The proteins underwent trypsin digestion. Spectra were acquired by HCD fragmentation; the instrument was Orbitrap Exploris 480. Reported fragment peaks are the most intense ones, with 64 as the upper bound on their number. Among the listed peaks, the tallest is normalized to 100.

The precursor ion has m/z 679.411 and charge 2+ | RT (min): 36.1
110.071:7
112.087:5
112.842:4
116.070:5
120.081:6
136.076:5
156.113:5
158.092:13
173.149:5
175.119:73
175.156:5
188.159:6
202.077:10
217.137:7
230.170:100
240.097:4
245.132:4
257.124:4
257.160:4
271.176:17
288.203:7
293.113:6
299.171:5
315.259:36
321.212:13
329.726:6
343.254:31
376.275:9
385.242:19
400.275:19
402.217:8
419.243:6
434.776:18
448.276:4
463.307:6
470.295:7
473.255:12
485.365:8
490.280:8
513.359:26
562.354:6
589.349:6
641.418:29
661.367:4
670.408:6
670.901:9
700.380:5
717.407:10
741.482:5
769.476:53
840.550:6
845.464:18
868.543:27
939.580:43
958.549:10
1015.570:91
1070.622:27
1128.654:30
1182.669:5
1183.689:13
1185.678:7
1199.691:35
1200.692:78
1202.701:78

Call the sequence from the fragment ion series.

Precursor m/z 679.411 at 2+ works out to 1356.807 Da neutral mass.

y series, C-terminal end first, starting from the mass of water plus a proton (19.018):
y1 175.119: +156.101 = R
y2 288.203: +113.084 = L/I
y3 419.243: +131.040 = M
y4 490.280: +71.037 = A
y5 589.349: +99.069 = V
y6 717.407: +128.058 = Q
y7 845.464: +128.057 = Q
y8 958.549: +113.085 = L/I
y9 1015.570: +57.021 = G
Beyond the last y ion, up to the whole peptide (MH+): 342.24 = L/I with the terminal +229.16

b fragments, read from the N-terminus, starting with one proton (1.007):
b1 343.254: +342.247 = L/I with the terminal +229.16
b2 400.275: +57.021 = G
b3 513.359: +113.084 = L/I
b4 641.418: +128.059 = Q
b5 769.476: +128.058 = Q
b6 868.543: +99.067 = V
b7 939.580: +71.037 = A
b8 1070.622: +131.042 = M
Going from the last b ion to the whole peptide (MH+ minus water): 269.18 = a mass that would fit L/I + R

The matching peptide is [+229.1629]-IGLQQVAMLR; 1356.811 Da is its calculated mass. Telling L from I takes more than these masses.

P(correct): 99%
Fragment assignments: 230.170 [cleaved tag]; 1015.570 [y9]; 175.119 [y1]; 769.476 [b5]; 939.580 [b7]; 315.259 [a1]; 343.254 [b1]; 641.418 [b4]; 1070.622 [b8]; 868.543 [b6]; 513.359 [b3]; 400.275 [b2]; 845.464 [y7]; 271.176 [y2-NH3]; 158.092 [y1-NH3]; 473.255 [y4-NH3]; 958.549 [y8]; 717.407 [y6]; 670.901 [precursor-NH3 2+]; 490.280 [y4]; 485.365 [a3]; 402.217 [y3-NH3]; 288.203 [y2]; 217.137 [internal ML-CO]; 840.550 [a6]; 589.349 [y5]; 670.408 [precursor-H2O 2+]; 419.243 [y3]; 741.482 [a5]; 700.380 [y6-NH3]; 112.087 [R-NH3 immonium]; 299.171 [internal GLQ]; 257.124 [internal QQ]; 245.132 [internal ML]